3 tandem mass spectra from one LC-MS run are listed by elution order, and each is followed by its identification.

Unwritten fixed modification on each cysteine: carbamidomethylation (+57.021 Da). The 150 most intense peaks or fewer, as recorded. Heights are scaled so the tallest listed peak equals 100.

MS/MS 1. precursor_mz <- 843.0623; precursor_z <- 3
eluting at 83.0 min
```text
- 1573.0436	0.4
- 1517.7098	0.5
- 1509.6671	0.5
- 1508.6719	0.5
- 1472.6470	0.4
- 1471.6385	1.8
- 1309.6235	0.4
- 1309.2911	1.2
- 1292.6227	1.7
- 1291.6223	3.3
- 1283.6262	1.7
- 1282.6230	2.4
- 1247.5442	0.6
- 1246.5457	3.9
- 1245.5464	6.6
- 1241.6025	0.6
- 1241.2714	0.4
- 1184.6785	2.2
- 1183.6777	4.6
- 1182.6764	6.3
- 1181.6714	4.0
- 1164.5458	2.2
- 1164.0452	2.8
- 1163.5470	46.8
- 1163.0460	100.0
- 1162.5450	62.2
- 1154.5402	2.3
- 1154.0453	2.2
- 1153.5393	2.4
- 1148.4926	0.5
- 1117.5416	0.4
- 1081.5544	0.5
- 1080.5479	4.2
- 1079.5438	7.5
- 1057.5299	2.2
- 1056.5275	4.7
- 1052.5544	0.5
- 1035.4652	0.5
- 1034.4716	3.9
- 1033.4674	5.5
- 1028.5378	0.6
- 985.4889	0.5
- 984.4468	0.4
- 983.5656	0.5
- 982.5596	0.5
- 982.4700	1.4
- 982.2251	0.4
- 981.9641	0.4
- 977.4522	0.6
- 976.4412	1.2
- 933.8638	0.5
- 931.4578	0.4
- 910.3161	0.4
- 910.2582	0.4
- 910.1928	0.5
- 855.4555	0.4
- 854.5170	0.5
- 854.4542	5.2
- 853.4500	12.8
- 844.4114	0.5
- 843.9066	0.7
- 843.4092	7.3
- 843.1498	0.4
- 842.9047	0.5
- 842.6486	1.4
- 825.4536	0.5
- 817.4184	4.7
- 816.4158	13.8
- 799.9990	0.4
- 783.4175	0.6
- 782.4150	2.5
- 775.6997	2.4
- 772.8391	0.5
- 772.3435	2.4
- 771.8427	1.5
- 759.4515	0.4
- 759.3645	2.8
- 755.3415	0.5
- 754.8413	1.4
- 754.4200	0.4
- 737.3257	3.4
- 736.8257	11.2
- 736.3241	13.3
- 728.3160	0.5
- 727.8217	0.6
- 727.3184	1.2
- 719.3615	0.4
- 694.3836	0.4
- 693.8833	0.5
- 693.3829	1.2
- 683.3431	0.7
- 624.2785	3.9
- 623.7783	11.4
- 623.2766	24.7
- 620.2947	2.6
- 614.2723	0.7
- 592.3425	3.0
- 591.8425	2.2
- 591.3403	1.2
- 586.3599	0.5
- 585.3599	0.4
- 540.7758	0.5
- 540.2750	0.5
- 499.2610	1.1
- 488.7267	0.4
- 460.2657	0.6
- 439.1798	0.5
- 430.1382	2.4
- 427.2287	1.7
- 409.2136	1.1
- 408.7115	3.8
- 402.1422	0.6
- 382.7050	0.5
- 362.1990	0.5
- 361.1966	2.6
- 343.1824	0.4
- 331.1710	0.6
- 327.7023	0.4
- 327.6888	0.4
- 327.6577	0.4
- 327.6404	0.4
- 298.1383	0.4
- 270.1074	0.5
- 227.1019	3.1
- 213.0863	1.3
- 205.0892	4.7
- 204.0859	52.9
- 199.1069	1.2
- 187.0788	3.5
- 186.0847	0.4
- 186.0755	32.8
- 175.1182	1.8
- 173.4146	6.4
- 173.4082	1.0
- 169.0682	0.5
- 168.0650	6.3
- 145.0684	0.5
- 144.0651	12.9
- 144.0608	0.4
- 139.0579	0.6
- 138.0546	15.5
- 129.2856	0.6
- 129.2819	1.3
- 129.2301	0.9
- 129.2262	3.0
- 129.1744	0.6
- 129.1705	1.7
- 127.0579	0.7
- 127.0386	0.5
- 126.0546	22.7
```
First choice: SSRPAPSVAPEPDGCPVCVWR with O-linked sugar of composition HexNAc1 (+203.079 Da); the site is not settled [90%]
Identified fragments: HexNAc fragment oxonium = 138.0546, HexNAc fragment oxonium 13C = 139.0579, HexNAc fragment oxonium = 144.0651, HexNAc fragment oxonium 13C = 145.0684, HexNAc-2H2O oxonium = 168.0650, HexNAc-2H2O oxonium 13C = 169.0682, y1 = 175.1182, HexNAc-H2O oxonium = 186.0755, HexNAc-H2O oxonium 13C = 187.0788, int(PE-CO) = 199.1069, HexNAc oxonium = 204.0859, HexNAc oxonium 13C = 205.0892, int(PD) = 213.0863, int(PE) = 227.1019, int(PDG) = 270.1074, int(APE) = 298.1383, y2 = 361.1966, y2 13C = 362.1990, y6++ = 408.7115, y6++ 13C = 409.2136, b9++ = 427.2287, int(PDGC) = 430.1382, int(PEPD) = 439.1798, b5 = 499.2610, y4 = 620.2947, y10++ = 623.2766, y10++ 13C = 623.7783, y10++ 13C2 = 624.2785, y12-H2O++ = 727.3184, y12-H2O++ 13C = 727.8217, y12++ = 736.3241, y12++ 13C = 736.8257, y12++ 13C2 = 737.3257, a8 = 754.4200, b15++ = 754.8413, b15++ 13C = 755.3415, y13++ = 771.8427, y13++ 13C = 772.3435, y13++ 13C2 = 772.8391, b8 = 782.4150, b8 13C = 783.4175, y6 = 816.4158, y6 13C = 817.4184, a9 = 825.4536, b9 = 853.4500, b9 13C = 854.4542, b9 13C2 = 855.4555, y7 = 976.4412, y7 13C = 977.4522, y8 = 1033.4674, y8 13C = 1034.4716, b11 = 1079.5438, b11 13C = 1080.5479, b11 13C2 = 1081.5544, Y0++ = 1162.5450, Y0++ 13C = 1163.0460, Y0++ 13C2 = 1163.5470, Y0++ 13C3 = 1164.0452, y10 = 1245.5464, y10 13C = 1246.5457, y10 13C2 = 1247.5442, b13 = 1291.6223, b13 13C = 1292.6227, y12 = 1471.6385, y12 13C = 1472.6470

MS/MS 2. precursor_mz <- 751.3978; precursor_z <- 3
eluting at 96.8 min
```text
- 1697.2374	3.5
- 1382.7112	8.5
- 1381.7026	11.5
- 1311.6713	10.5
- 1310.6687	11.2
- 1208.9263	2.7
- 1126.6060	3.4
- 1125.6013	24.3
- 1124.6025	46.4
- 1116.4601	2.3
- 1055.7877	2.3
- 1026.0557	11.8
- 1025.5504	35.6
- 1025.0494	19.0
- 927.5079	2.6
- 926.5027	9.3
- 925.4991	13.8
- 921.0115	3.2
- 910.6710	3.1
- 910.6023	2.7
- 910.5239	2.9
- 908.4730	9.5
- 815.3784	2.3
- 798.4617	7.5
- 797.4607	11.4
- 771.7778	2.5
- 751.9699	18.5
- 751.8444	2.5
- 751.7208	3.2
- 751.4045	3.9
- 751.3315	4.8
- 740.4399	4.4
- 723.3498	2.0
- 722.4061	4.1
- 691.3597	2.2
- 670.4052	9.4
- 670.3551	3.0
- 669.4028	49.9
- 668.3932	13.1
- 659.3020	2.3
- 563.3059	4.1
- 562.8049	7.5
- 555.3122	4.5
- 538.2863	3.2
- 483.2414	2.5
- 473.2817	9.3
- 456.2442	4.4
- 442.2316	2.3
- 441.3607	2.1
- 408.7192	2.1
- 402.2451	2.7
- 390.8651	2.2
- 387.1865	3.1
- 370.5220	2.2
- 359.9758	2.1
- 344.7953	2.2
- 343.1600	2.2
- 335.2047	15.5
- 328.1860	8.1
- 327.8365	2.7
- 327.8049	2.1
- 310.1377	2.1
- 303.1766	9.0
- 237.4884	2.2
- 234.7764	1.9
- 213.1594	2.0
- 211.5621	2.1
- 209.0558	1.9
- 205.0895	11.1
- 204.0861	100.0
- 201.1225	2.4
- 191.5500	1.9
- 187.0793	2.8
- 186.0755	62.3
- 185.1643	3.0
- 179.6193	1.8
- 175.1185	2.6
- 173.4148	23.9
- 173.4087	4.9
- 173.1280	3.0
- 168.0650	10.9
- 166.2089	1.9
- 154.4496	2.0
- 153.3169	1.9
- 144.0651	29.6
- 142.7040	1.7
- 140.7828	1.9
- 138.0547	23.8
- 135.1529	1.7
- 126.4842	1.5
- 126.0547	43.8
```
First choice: LVDLNLAGEPT(+203.08)EGAPVAVQR [90%]
Calculated monoisotopic mass: 2251.1696 Da
Precursor mass error: +0.9 ppm
Intensity explained: 77%
Bonds covered: 13 of 19
Taxon: Homo sapiens
Identified fragments: HexNAc fragment oxonium = 138.0547, HexNAc fragment oxonium = 144.0651, HexNAc-2H2O oxonium = 168.0650, y1 = 175.1185, a2 = 185.1643, HexNAc-H2O oxonium = 186.0755, HexNAc-H2O oxonium 13C = 187.0793, HexNAc oxonium = 204.0861, HexNAc oxonium 13C = 205.0895, b2 = 213.1594, y2 = 303.1766, b3 = 328.1860, y6++ = 335.2047, int(DLN) = 343.1600, y3 = 402.2451, int(VDLN) = 442.2316, int(DLNL) = 456.2442, y4 = 473.2817, b5-NH3 = 538.2863, b5 = 555.3122, y11++ = 562.8049, y11++ 13C = 563.3059, b6 = 668.3932, y6 = 669.4028, y6 13C = 670.4052, y14++ = 691.3597, b7-NH3 = 722.4061, y7 = 740.4399, y8 = 797.4607, y8 13C = 798.4617, b9-NH3 = 908.4730, b9 = 925.4991, b9 13C = 926.5027, b9 13C2 = 927.5079, Y0++ = 1025.0494, Y0++ 13C = 1025.5504, Y0++ 13C2 = 1026.0557, y11 = 1124.6025, y11 13C = 1125.6013, y11 13C2 = 1126.6060, y13 = 1310.6687, y13 13C = 1311.6713, y14 = 1381.7026, y14 13C = 1382.7112

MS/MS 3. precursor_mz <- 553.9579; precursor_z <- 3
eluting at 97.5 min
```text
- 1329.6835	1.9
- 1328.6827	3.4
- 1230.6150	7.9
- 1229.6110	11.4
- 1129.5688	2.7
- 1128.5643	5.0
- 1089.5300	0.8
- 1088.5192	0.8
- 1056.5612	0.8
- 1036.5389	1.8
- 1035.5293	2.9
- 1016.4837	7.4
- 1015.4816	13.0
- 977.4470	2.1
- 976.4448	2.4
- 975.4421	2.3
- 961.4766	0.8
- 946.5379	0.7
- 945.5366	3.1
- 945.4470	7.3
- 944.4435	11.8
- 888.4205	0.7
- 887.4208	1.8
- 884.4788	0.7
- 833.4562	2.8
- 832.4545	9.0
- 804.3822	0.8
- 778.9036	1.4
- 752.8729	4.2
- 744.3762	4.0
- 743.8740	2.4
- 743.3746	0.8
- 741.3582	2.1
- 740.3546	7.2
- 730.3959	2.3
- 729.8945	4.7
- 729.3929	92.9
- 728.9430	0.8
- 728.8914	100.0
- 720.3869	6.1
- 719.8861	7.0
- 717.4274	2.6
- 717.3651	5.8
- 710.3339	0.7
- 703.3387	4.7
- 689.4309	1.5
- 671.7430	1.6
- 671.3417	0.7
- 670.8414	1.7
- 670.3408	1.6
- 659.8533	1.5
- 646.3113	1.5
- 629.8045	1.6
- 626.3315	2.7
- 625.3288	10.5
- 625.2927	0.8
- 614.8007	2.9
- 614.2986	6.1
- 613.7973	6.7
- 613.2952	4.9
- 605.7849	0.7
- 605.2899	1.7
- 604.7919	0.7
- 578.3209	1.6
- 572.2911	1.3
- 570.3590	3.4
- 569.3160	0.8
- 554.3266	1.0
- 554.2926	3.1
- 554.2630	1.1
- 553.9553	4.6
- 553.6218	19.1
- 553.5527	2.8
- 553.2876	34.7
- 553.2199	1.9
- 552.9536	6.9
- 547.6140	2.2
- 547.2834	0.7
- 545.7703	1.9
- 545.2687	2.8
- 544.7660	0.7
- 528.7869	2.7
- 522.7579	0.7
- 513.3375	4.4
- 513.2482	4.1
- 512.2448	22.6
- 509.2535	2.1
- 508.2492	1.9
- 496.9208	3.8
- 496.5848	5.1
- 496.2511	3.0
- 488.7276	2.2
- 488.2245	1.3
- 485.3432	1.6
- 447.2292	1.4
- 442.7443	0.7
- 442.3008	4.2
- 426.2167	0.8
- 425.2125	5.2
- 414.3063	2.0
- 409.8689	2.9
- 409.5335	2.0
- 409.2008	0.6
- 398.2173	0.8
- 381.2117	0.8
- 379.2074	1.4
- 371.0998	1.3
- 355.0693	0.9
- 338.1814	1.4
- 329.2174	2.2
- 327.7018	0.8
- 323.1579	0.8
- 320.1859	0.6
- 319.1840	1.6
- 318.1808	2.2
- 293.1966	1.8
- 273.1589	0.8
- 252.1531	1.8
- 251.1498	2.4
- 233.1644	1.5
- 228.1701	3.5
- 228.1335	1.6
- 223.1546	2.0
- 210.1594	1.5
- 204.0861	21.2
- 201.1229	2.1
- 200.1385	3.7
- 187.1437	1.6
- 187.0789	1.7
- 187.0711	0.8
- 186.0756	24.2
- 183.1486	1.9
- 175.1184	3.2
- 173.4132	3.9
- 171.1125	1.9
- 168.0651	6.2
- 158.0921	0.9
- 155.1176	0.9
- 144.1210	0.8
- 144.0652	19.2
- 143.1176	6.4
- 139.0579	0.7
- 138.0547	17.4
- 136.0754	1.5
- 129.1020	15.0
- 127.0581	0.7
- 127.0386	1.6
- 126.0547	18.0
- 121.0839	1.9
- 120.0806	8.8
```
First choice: KVTIAGFDLSSYR and O-linked sugar of composition HexNAc1 (+203.079 Da), position not fixed by the fragments [90%]
Identified fragments: imm F = 120.0806, imm F 13C = 121.0839, imm Y = 136.0754, HexNAc fragment oxonium = 138.0547, HexNAc fragment oxonium 13C = 139.0579, HexNAc fragment oxonium = 144.0652, HexNAc-2H2O oxonium = 168.0651, y1 = 175.1184, HexNAc-H2O oxonium = 186.0756, HexNAc-H2O oxonium 13C = 187.0789, int(VT) = 201.1229, HexNAc oxonium = 204.0861, b2-H2O = 210.1594, b2 = 228.1701, b3 = 329.2174, y2 = 338.1814, a4 = 414.3063, y3 = 425.2125, y3 13C = 426.2167, b4 = 442.3008, a5 = 485.3432, y9++ = 508.2492, y4 = 512.2448, y4 13C = 513.2482, b5 = 513.3375, precursor+++ = 553.9553, precursor+++ 13C = 554.2926, b6 = 570.3590, y5 = 625.3288, y5 13C = 626.3315, a7 = 689.4309, b7 = 717.4274, Y0++ = 728.8914, Y0++ 13C = 729.3929, Y0++ 13C2 = 729.8945, Y0++ 13C3 = 730.3959, y6 = 740.3546, y6 13C = 741.3582, b8 = 832.4545, b8 13C = 833.4562, y7 = 887.4208, y7 13C = 888.4205, y8 = 944.4435, y8 13C = 945.4470, b9 = 945.5366, b9 13C = 946.5379, y9 = 1015.4816, y9 13C = 1016.4837, y10 = 1128.5643, y10 13C = 1129.5688, y11 = 1229.6110, y11 13C = 1230.6150, y12 = 1328.6827, y12 13C = 1329.6835

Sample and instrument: The sample is from Homo sapiens. Method development for quantitative O-glycoproteomics using data-independent acquisition with a spectral library of core1 O-glycopeptides built from cell lines and human serum. Serum digested with trypsin after RapiGest, reduction and alkylation; C18 cleanup; neuraminidase desialylation; Jacalin lectin weak affinity chromatography for T/Tn glycopeptides; high-pH fractionation; Orbitrap Fusion HCD DDA. Recorded for this sample: material: cells; extract: tryptic digest, VVA lectin enrichment (Tn glycopeptides). Proteins were cut into peptides with trypsin. Precursors were fragmented using HCD; instrument: Orbitrap Fusion.